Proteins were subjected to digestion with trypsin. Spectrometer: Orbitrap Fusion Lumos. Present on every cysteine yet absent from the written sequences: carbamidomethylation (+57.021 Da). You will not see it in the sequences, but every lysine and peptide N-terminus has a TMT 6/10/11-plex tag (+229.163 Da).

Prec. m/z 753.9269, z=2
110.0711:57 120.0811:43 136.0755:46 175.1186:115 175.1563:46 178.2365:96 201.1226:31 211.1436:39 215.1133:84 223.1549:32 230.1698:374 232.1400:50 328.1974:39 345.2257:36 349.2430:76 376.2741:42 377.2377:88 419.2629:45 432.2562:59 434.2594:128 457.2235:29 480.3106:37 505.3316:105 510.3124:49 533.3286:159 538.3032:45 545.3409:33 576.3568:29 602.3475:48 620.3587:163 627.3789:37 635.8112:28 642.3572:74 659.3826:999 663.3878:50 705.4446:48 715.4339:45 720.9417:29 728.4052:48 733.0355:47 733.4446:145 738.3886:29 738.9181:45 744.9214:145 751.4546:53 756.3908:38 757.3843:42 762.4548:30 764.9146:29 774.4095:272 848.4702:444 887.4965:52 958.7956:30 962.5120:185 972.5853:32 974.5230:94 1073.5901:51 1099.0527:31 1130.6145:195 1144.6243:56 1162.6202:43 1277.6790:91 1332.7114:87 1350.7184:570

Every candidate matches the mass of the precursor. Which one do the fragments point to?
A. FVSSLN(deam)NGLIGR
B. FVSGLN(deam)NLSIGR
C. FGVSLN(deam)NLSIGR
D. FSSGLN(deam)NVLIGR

Which one? C, FGVSLN(deam)NLSIGR. Matches (b and y ions) = 7 for A, 16 for B, 19 for C and 7 for D.

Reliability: confident
Explained peaks:
m/z 175.12: y(1)
m/z 232.14: y(2)
m/z 345.23: y(3)
m/z 432.26: y(4)
m/z 545.34: y(5)
m/z 659.38: y(6)
m/z 774.41: y(7)
m/z 887.50: y(8)
m/z 974.52: y(9)
m/z 1073.59: y(10)
m/z 1130.61: y(11)
m/z 377.24: b(1)
m/z 434.26: b(2)
m/z 533.33: b(3)
m/z 620.36: b(4)
m/z 733.44: b(5)
m/z 848.47: b(6)
m/z 962.51: b(7)
m/z 1162.62: b(9)
m/z 215.11: y(2)-NH3
m/z 328.20: y(3)-NH3
m/z 642.36: y(6)-NH3
m/z 757.38: y(7)-NH3
m/z 602.35: b(4)-H2O
m/z 715.43: b(5)-H2O
m/z 1144.62: b(9)-H2O
m/z 349.24: a(1)
m/z 505.33: a(3)
m/z 705.44: a(5)
m/z 744.92: parent-H2O++
m/z 201.12: internal SL
m/z 120.08: imm F
m/z 230.17: whole tag